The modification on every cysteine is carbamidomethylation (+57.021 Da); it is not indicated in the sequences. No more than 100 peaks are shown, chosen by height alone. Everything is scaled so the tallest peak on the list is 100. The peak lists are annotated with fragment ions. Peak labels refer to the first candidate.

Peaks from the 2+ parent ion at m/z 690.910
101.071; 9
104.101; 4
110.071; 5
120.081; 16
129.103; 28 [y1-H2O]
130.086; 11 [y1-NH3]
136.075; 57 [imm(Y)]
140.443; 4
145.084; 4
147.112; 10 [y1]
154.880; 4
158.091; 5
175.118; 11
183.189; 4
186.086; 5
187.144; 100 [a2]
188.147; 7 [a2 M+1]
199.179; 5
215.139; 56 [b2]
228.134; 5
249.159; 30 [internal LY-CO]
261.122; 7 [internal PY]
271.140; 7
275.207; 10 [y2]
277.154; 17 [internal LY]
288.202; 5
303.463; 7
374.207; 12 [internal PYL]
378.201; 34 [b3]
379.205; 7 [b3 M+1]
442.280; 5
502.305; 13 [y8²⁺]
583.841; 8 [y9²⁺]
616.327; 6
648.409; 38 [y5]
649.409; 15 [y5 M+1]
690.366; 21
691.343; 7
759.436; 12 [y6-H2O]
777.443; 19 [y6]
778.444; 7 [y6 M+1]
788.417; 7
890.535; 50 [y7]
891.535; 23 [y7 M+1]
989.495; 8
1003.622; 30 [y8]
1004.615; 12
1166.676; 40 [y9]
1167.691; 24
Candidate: TLYILEPYLKK
Estimated confidence: 99%
Competing matches: n/a
Molecular formula: C68H109N13O17
Theoretical neutral mass: 1379.8064 Da
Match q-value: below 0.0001
Stretches of unproven order: T1-L2, P7-L9

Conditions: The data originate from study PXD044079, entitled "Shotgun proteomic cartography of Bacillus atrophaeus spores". Origin (species): Bacillus atrophaeus ATCC 9372. Sample conditions: strain: ATCC 9372; material: spores; extract: SDS-PAGE single band, trypsin digest. The digest was prepared with trypsin. Tandem mass spectra were obtained on Q Exactive HF.